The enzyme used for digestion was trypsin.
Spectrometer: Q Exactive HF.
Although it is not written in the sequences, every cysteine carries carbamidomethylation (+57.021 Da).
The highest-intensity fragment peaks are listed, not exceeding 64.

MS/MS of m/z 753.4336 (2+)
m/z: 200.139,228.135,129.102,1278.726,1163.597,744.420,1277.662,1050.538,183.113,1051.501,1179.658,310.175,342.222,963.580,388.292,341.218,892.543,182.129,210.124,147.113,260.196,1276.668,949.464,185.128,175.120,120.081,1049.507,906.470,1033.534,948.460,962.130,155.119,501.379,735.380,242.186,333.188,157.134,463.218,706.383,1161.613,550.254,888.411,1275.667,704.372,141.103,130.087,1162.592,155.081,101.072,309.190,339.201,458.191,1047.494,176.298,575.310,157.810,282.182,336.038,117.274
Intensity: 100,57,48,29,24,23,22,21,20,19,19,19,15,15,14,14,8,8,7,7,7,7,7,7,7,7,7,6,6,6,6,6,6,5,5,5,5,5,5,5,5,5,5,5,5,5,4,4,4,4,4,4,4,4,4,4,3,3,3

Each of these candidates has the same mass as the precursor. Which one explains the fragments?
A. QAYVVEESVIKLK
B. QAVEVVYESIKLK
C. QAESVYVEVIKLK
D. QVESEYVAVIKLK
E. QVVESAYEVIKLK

E, i.e. QVVESAYEVIKLK. b and y ion matches: 4 for A, 4 for B, 4 for C, 6 for D and 9 for E.

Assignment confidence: high, 99%
Ion assignments: 101.072 [a1]; 129.102 [y1-18]; 130.087 [y1-17]; 147.113 [y1]; 200.139 [a2]; 210.124 [b2-18]; 228.135 [b2]; 242.186 [y2-18]; 260.196 [y2]; 309.190 [b3-18]; 310.175 [b3-17]; 388.292 [y3]; 463.218 [internal-AYEV]; 501.379 [y4]; 744.420 [precursor-18^2]; 888.411 [b8-18]; 892.543 [y7]; 963.580 [y8]; 1179.658 [y10]; 1278.726 [y11]